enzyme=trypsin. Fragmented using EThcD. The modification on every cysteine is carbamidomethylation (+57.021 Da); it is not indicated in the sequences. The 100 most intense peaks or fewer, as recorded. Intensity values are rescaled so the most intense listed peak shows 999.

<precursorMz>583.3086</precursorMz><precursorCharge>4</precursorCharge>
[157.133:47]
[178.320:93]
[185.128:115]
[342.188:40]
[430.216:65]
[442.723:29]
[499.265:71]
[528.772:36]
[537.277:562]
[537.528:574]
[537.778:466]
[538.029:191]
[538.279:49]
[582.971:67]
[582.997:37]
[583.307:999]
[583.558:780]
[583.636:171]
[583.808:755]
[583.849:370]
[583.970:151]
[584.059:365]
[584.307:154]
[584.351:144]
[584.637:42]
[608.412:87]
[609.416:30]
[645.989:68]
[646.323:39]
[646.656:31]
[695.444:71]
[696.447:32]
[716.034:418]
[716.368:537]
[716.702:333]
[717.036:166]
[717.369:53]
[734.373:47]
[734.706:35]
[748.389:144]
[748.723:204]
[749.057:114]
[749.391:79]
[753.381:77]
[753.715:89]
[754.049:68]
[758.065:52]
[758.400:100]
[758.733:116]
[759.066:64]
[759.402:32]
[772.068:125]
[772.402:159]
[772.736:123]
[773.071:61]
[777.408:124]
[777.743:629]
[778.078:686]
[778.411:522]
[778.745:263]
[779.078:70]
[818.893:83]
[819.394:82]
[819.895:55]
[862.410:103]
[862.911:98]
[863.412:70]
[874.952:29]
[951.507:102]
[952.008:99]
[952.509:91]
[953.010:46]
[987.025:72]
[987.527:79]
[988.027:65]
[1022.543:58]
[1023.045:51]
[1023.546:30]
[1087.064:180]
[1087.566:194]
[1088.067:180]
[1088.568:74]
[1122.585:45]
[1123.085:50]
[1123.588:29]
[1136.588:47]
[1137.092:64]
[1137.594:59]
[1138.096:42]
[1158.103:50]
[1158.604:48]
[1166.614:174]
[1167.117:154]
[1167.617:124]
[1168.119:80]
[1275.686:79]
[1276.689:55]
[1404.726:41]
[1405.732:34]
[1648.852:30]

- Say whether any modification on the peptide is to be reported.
  The answer is no.

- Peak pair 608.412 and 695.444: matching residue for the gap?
  Gap 87.032: serine (S), residue mass 87.032.

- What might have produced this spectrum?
  ALPLPVSVPSHCELMRPAAER
Posterior probability: 0.99

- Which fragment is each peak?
  157.133 [a(2)] | 185.128 [b(2)] | 342.188 [z(6)^2+] | 430.216 [z(4)] | 528.772 [z(9)^2+] | 537.277 [y(19)^4+] | 537.528 [y(19)^4+ M+1] | 537.778 [y(19)^4+ M+2] | 538.029 [y(19)^4+ M+3] | 583.307 [p^4+] | 583.558 [p^4+ M+1] | 583.808 [p^4+ M+2] | 584.059 [p^4+ M+3] | 608.412 [c(6)] | 609.416 [c(6) M+1] | 645.989 [y(17)^3+] | 646.323 [y(17)^3+ M+1] | 646.656 [y(17)^3+ M+2] | 695.444 [c(7)] | 696.447 [c(7) M+1] | 716.034 [y(19)^3+] | 716.368 [y(19)^3+ M+1] | 716.702 [y(19)^3+ M+2] | 717.036 [y(19)^3+ M+3] | 748.389 [z(20)^3+] | 748.723 [z(20)^3+ M+1] | 749.057 [z(20)^3+ M+2] | 749.391 [z(20)^3+ M+3] | 777.408 [p^3+] | 818.893 [z(14)^2+] | 819.394 [z(14)^2+ M+1] | 819.895 [z(14)^2+ M+2] | 862.410 [z(15)^2+] | 862.911 [z(15)^2+ M+1] | 863.412 [z(15)^2+ M+2] | 951.507 [c(17)^2+] | 952.008 [c(17)^2+ M+1] | 952.509 [c(17)^2+ M+2] | 953.010 [c(17)^2+ M+3] | 987.025 [c(18)^2+] | 987.527 [c(18)^2+ M+1] | 988.027 [c(18)^2+ M+2] | 1022.543 [c(19)^2+] | 1023.045 [c(19)^2+ M+1] | 1023.546 [c(19)^2+ M+2] | 1087.064 [c(20)^2+] | 1087.566 [c(20)^2+ M+1] | 1088.067 [c(20)^2+ M+2] | 1088.568 [c(20)^2+ M+3] | 1275.686 [c(12)] | 1276.689 [c(12) M+1] | 1404.726 [c(13)] | 1405.732 [c(13) M+1] | 1648.852 [c(15)]